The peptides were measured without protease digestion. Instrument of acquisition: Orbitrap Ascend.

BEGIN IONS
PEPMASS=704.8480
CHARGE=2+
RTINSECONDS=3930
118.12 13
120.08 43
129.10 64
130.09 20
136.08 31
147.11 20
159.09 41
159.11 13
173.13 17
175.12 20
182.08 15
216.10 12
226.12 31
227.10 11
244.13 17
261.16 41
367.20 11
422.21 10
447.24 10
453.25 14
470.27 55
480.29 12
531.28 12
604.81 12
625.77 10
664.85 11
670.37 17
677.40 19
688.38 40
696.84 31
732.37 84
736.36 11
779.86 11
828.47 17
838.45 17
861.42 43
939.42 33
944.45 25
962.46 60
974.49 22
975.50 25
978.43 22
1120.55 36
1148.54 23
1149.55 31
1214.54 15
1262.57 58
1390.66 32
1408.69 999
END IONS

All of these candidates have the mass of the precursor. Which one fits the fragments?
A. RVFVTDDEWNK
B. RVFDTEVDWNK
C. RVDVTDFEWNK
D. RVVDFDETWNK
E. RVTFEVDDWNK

Choice D (RVVDFDETWNK). How many b and y ions match? 6 for A, 6 for B, 8 for C, 10 for D and 6 for E.

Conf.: 99%
Annotation:
120.08 → immonium F
129.10 → y1-H2O
130.09 → y1-NH3
147.11 → y1
159.09 → immonium W
244.13 → y2-NH3
261.16 → y2
447.24 → y3
453.25 → b4-NH3
470.27 → b4
732.37 → b6
861.42 → b7
939.42 → y7
944.45 → b8-H2O
962.46 → b8
1120.55 → a9
1148.54 → b9
1149.55 → b9 isotope
1262.57 → b10
1408.69 → precursor